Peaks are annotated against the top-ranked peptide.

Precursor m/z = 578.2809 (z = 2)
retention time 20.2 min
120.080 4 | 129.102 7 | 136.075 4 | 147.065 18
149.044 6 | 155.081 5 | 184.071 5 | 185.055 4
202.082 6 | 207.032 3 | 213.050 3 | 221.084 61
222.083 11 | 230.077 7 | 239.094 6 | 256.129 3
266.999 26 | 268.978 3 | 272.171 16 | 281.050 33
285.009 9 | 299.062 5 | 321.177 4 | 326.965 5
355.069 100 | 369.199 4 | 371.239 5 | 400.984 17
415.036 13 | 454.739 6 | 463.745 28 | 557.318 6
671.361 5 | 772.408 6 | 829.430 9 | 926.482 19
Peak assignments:
ion	m/z
a2	202.082
b2-17	213.050
b2	230.077
internal-PGT	256.129
y2	272.171
y3	371.239
y8-18^2	454.739
y8^2	463.745
y4	557.318
y5	671.361
y6	772.408
y7	829.430
y8	926.482
Assignment: NDPGTNWVPR
Probability: 99%
Mods: none | Chemical formula: C50H74N16O16 | Matched intensity: 25% | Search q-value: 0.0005 | Observed mass: 1154.547 Da

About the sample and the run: The sample: material: biological traces on historical clothing; extract: SDS-PAGE single band, trypsin digest. The digesting enzyme was trypsin. Measurements were performed with Orbitrap Astral as the instrument.